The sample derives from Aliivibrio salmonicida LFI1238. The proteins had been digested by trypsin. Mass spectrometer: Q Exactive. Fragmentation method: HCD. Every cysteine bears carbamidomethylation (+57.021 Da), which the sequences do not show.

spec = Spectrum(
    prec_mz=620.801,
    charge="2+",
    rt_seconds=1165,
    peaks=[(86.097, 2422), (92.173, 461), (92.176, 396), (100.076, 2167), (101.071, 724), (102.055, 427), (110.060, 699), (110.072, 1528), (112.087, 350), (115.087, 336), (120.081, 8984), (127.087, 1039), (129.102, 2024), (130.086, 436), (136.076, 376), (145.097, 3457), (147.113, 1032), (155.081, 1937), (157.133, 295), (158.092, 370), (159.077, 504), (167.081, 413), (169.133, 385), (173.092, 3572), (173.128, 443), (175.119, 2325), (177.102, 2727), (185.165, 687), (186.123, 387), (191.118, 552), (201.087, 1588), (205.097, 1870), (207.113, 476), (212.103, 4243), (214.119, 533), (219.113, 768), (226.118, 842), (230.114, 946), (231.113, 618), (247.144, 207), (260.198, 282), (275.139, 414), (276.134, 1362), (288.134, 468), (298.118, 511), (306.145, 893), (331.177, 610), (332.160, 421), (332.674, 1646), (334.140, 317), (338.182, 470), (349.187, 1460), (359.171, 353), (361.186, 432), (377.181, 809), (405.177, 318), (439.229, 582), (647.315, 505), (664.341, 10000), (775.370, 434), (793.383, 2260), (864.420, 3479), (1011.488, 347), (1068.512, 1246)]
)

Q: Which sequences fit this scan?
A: ATGFAEPQTYR
Chance of being right: 99%

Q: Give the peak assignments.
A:
- Q immonium, 101.071
- E immonium, 102.055
- R-NH3 immonium, 112.087
- F immonium, 120.081
- Y immonium, 136.076
- a2, 145.097
- b2-H2O, 155.081
- y1-NH3, 158.092
- int TG, 159.077
- b2, 173.092
- y1, 175.119
- int GF-CO, 177.102
- int FA-CO, 191.118
- int AE, 201.087
- int GF, 205.097
- b3-H2O, 212.103
- int FA, 219.113
- int PQ, 226.118
- b3, 230.114
- int GFA, 276.134
- int TGF-H2O, 288.134
- int TGF, 306.145
- y5^2+, 332.674
- y2, 338.182
- a4, 349.187
- b4-H2O, 359.171
- b4, 377.181
- int GFAE, 405.177
- y3, 439.229
- y5-NH3, 647.315
- y5, 664.341
- y6-H2O, 775.370
- y6, 793.383
- y7, 864.420
- y8, 1011.488
- y9, 1068.512

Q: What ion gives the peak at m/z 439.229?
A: m/z 439.229 is identified as y3, representing the last 3 residues (TYR), charge 1+.

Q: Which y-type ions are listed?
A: y1, y2, y3, y5, y6, y7, y8 and y9.